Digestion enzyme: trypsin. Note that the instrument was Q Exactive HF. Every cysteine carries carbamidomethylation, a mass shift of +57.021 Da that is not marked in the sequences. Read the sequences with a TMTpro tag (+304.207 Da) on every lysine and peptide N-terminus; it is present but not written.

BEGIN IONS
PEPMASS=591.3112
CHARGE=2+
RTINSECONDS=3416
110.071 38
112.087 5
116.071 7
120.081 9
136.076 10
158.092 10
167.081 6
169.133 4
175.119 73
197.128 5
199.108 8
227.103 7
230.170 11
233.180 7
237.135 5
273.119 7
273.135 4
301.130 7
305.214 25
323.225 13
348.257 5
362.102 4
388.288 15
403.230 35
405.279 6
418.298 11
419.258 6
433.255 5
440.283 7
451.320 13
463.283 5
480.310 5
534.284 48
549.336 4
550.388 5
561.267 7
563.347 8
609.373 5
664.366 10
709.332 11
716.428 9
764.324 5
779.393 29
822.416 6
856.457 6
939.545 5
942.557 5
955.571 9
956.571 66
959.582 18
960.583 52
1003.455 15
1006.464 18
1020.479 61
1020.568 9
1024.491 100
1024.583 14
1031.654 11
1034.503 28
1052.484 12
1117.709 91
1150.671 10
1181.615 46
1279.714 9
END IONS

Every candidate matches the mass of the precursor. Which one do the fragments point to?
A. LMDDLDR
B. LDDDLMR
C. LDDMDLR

Candidate A.

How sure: firm
Identified fragments: R-NH3 immonium (112.09), y1-NH3 (158.09), y1 (175.12), y2-NH3 (273.12), intact tag (305.21), y3 (403.23), b1 (418.30), b2 (549.34), b3 (664.37), y6 (764.32), b4 (779.39), p (1181.62)